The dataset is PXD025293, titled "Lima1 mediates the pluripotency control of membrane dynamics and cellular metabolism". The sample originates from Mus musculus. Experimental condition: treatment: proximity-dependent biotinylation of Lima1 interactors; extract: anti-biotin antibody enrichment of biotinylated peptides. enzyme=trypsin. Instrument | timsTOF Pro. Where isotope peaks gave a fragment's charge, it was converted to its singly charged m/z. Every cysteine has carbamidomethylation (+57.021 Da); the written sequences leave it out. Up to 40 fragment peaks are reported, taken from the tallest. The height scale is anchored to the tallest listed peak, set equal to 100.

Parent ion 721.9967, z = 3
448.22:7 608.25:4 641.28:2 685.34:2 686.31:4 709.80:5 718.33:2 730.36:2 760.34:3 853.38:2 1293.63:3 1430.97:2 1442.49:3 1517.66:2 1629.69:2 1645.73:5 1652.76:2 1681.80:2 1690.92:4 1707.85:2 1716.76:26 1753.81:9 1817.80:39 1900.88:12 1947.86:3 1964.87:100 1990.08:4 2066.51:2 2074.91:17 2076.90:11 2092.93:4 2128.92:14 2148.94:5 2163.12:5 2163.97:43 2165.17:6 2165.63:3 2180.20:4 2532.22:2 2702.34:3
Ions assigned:
m/z 608.25: y4
m/z 641.28: y9²⁺
m/z 709.80: y10²⁺
m/z 1517.66: y11
m/z 1645.73: y12
m/z 1817.80: y14
m/z 1964.87: y15
m/z 2092.93: y16
m/z 448.22: b4
m/z 1716.76: b14
m/z 1652.76: y13-CH4SO
m/z 1753.81: y14-CH4SO
m/z 1900.88: y15-CH4SO
m/z 1947.86: y15-NH3
m/z 2074.91: y16-H2O
m/z 2163.97: prec
Hits:
* AQFTAQVHHFM[Oxidation]ELCWDK 0.99
Mods: oxidation on M11 | Molecular formula: C97H138N26O27S2 | Calculated mass: 2162.9666 Da | Precursor mass error: +0.8 ppm | Cleavages seen: 10 of 16 | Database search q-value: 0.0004 | Order not shown by the fragments: H9-L13, W15-K17